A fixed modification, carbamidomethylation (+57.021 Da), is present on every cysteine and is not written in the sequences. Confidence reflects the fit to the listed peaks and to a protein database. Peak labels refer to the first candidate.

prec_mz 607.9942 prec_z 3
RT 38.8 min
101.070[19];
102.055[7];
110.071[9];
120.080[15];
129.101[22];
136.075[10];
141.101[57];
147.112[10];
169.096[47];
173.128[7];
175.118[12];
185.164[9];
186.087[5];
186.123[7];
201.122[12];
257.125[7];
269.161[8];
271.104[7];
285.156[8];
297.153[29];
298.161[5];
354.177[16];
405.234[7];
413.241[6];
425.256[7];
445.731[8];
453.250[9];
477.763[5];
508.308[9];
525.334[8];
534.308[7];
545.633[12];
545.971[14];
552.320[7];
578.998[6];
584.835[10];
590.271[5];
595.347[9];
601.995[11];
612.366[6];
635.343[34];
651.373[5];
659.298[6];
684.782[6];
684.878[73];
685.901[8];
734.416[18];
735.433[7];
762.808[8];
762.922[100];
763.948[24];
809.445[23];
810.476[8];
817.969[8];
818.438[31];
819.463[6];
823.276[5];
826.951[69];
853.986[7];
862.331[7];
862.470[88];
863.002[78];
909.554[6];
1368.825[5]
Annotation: 762.922 [y14 2+] | 862.470 [y16 2+] | 684.878 [y12 2+] | 826.951 [y15 2+] | 141.101 [a2] | 169.096 [b2] | 635.343 [y11 2+] | 818.438 [y15-NH3 2+] | 297.153 [b3] | 101.070 [Q immonium] | 734.416 [y13 2+] | 354.177 [b4] | 175.118 [y1] | 201.122 [int VT] | 601.995 [prec-NH3 3+] | 584.835 [y10 2+] | 508.308 [y4-NH3] | 453.250 [b5] | 269.161 [a3] | 817.969 [y15-H2O 2+] | 525.334 [y4] | 285.156 [int QGV] | 173.128 [int VT-CO] | 534.308 [y9 2+] | 552.320 [b6] | 102.055 [E immonium] | 257.125 [int AQG] | 612.366 [y5] | 413.241 [y7 2+] | 477.763 [y8 2+] | 186.087 [int QG]
Proposed peptide: PAQGVVTTLENVSPPRR with an M+1 precursor [very likely]
Chemical formula: C78H133N25O25 | Bonds covered: 13 of 16

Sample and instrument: The sample is from Homo sapiens. The enzyme used for digestion was trypsin. Spectra were acquired by HCD fragmentation.